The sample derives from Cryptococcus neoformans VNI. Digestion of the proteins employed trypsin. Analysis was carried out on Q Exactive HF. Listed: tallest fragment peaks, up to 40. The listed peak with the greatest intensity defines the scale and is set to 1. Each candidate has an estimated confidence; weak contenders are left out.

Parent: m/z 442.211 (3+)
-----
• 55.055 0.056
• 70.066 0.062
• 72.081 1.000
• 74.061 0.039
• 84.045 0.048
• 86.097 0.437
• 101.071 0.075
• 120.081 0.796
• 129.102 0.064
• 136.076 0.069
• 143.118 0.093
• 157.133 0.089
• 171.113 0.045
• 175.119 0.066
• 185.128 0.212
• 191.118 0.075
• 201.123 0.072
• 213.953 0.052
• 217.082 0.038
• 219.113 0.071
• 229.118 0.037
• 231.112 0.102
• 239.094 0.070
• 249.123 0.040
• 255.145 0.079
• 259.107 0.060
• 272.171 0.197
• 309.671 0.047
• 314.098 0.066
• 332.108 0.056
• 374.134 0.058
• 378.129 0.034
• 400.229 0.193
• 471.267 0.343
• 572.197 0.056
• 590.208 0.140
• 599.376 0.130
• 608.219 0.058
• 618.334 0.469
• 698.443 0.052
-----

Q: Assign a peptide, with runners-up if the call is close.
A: EFDDTVFAQPR
Certainty: 0.99

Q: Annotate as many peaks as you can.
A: 72.081: immonium V; 120.081: immonium F; 618.334: y5; 471.267: y4; 272.171: y2; 400.229: y3; 590.208: b5-H2O; 255.145: y2-NH3; 101.071: immonium Q; 191.118: internal-FA-CO; 201.123: internal-TV; 219.113: internal-FA; 314.098: internal-DDT-H2O; 175.119: y1; 70.066: immonium P; 259.107: b2-H2O; 374.134: b3-H2O; 608.219: b5; 332.108: internal-DDT; 84.045: immonium E-H2O; 309.671: y5^2; 249.123: a2; 74.061: immonium T; 217.082: internal-DT; 378.129: internal-FDD

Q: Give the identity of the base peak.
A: The signal at m/z 72.081 is annotated immonium V: the immonium ion of valine.